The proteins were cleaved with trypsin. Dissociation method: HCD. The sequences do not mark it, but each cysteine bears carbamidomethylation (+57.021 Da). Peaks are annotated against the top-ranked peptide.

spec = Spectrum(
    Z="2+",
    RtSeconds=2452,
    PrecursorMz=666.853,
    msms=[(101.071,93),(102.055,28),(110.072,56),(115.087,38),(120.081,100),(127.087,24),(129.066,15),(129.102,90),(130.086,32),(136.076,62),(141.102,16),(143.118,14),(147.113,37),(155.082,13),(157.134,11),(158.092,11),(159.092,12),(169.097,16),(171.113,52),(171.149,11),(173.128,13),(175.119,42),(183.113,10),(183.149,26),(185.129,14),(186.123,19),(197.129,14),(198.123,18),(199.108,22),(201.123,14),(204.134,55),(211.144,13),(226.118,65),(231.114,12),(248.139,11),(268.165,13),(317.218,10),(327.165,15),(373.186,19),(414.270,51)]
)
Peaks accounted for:
y1: 147.11
y2: 204.13
y3: 317.22
y4: 414.27
b2: 199.11
b3: 327.17
y1-H2O: 129.10
y1-NH3: 130.09
y2-H2O: 186.12
a2: 171.11
int PLG: 268.17
int PQF: 373.19
Imm-Q: 101.07
Imm-F: 120.08
Potential peptides:
1. TPQFLAM(ox)NPLGK (high)
Elemental formula: C60H97N15O17S; Calculated mass: 1331.6908 Da; Explained intensity: 51%